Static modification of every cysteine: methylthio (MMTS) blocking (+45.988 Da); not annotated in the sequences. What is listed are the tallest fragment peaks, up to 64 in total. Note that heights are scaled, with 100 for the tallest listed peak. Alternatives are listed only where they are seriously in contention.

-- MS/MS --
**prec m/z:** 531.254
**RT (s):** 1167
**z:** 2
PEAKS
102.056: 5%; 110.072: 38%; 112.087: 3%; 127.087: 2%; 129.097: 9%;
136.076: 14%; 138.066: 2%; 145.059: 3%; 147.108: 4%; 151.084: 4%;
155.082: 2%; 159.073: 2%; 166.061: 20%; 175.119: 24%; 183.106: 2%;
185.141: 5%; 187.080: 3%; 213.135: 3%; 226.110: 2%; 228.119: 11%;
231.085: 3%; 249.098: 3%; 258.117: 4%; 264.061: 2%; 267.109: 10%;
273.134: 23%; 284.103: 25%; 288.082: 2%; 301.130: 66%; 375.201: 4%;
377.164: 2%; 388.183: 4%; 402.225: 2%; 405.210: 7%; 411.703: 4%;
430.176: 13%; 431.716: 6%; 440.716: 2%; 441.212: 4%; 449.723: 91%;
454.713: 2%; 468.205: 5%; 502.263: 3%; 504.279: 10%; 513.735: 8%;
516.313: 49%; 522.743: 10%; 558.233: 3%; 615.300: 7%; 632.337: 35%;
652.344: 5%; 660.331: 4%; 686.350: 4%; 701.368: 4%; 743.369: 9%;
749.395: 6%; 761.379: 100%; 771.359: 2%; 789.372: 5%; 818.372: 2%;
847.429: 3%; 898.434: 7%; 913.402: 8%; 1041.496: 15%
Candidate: YHEQVTER (very high, 99%)
Elemental formula: C45H68N14O16 | Theoretical neutral mass: 1060.4938 Da | Stretches of unproven order: T6-E7
Labelled peaks: 102.056: immonium E | 110.072: immonium H | 112.087: immonium R-NH3 | 136.076: immonium Y | 175.119: y1 | 249.098: internal HE-H2O | 267.109: internal HE | 273.134: a2 | 301.130: b2 | 388.183: y3-NH3 | 405.210: y3 | 430.176: b3 | 440.716: y7-H2O 2+ | 441.212: y7-NH3 2+ | 449.723: y7 2+ | 504.279: y4 | 522.743: p-NH3 2+ | 558.233: b4 | 632.337: y5 | 743.369: y6-H2O | 761.379: y6 | 898.434: y7

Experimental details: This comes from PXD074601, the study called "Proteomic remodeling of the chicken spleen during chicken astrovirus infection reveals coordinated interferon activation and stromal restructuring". Taxon: Gallus gallus. Sample details: strain: specific-pathogen-free White Leghorn; material: spleen; time: 4 days post-infection. Protein cleavage by trypsin. Acquired on Q Exactive.